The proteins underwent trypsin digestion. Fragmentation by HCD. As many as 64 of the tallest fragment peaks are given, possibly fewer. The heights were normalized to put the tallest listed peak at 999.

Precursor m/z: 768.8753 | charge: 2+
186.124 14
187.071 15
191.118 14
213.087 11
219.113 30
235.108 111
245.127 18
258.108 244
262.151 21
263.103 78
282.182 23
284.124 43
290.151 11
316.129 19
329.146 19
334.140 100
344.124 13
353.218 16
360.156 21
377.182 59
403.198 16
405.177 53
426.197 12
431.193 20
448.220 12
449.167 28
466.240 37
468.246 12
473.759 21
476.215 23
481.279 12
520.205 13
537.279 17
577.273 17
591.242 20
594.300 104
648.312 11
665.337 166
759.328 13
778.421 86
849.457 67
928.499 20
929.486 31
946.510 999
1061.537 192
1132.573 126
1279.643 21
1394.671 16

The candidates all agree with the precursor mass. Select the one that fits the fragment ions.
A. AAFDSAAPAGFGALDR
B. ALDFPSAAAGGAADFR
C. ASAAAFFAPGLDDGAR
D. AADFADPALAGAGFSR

D: AADFADPALAGAGFSR. For the b and y ions, the match counts are 4 for A, 0 for B, 0 for C and 18 for D.

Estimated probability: 99%
Annotated peaks:
262.15  y2
466.24  y4
537.28  y5
594.30  y6
665.34  y7
778.42  y8
849.46  y9
946.51  y10
473.76  y10++
1061.54  y11
1132.57  y12
1279.64  y13
1394.67  y14
258.11  b3
405.18  b4
476.22  b5
591.24  b6
759.33  b8
245.13  y2-NH3
577.27  y6-NH3
648.31  y7-NH3
928.50  y10-H2O
929.49  y10-NH3
377.18  a4
448.22  a5
187.07  internal AD
191.12  internal FA-CO
213.09  internal DP
219.11  internal FA
235.11  internal FS
263.10  internal DF
282.18  internal PAL
284.12  internal ADP
334.14  internal ADF
353.22  internal PALA
431.19  internal FADP
449.17  internal DFAD
481.28  internal PALAGA